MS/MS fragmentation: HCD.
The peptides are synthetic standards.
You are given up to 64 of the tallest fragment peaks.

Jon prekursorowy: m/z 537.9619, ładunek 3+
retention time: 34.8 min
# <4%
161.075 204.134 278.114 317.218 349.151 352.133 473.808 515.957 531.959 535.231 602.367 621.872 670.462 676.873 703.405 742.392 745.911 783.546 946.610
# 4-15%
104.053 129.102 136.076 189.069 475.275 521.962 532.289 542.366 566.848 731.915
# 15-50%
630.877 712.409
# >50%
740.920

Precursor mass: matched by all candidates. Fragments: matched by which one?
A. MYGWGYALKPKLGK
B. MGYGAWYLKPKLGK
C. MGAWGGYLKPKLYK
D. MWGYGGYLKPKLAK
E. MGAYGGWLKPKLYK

Final answer: B, MGYGAWYLKPKLGK. b and y ions matched to peaks: 8 for A, 14 for B, 3 for C, 1 for D and 4 for E.

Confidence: 0.99
Assigned peaks: y2 at 204.134; y3 at 317.218; y5 at 542.366; y6 at 670.462; y7 at 783.546; y8 at 946.610; y8 2+ at 473.808; y9 2+ at 566.848; y10 2+ at 602.367; y11 2+ at 630.877; y12 2+ at 712.409; y12 3+ at 475.275; y13 2+ at 740.920; b2 at 189.069; b3 at 352.133; y1-H2O at 129.102; a2 at 161.075; p-H2O 3+ at 531.959; p-NH3 3+ at 532.289; int GYG at 278.114; int GYGA at 349.151; immonium M at 104.053; immonium Y at 136.076